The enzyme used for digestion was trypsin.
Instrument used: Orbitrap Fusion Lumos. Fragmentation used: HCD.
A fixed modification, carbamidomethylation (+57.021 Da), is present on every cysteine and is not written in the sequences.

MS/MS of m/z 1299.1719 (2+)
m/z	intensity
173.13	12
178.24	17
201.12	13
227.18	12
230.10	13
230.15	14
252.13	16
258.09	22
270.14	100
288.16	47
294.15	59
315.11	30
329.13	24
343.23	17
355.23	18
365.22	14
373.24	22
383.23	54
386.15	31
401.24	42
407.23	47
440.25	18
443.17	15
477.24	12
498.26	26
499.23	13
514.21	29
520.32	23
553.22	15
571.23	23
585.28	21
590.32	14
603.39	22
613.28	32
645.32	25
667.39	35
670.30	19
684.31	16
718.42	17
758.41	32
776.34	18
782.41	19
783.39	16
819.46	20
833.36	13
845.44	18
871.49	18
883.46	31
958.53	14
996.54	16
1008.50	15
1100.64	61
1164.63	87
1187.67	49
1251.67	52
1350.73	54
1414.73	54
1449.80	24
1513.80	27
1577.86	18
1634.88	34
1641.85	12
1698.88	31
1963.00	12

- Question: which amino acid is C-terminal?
  The residue is lysine (K).

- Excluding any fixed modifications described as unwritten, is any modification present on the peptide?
  Yes, the following: oxidation on M24.

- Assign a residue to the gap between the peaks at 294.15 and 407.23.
  A residue mass of 113.08, that of leucine or isoleucine (L/I), matches the observed gap of 113.08.

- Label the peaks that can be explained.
  294.15 = y2, 407.23 = y3, 520.32 = y4, 667.39 = y5, 782.41 = y6, 883.46 = y7, 996.54 = y8, 1164.63 = y10, 1251.67 = y11, 1414.73 = y12, 1513.80 = y13, 1641.85 = y15, 1698.88 = y16, 201.12 = b2, 288.16 = b3, 401.24 = b4, 230.15 = y2-CH4SO, 343.23 = y3-CH4SO, 603.39 = y5-CH4SO, 718.42 = y6-CH4SO, 819.46 = y7-CH4SO, 1100.64 = y10-CH4SO, 1187.67 = y11-CH4SO, 1350.73 = y12-CH4SO, 1449.80 = y13-CH4SO, 1577.86 = y15-CH4SO, 1634.88 = y16-CH4SO, 1963.00 = y19-CH4SO, 270.14 = b3-H2O, 383.23 = b4-H2O, 173.13 = a2, 373.24 = a4, 227.18 = int(IL), 230.10 = int(PC-CO), 258.09 = int(PC), 315.11 = int(GPC), 329.13 = int(PCA), 386.15 = int(GPCA), 443.17 = int(PCAGG), 477.24 = int(LTDF), 498.26 = int(PALTD), 514.21 = int(PCAGGA), 645.32 = int(PALTDF)

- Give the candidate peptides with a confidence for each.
  ISSILGPCAGGAVYSPALTDFIIM[Oxidation]K, probability 0.99

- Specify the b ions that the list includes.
  b2, b3 and b4.

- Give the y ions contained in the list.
  y2, y3, y4, y5, y6, y7, y8, y10, y11, y12, y13, y15 and y16.

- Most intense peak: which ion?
  Ion: b3-H2O. m/z: 270.14. Corresponds to the first 3 residues (ISS), charge 1+ after loss of water.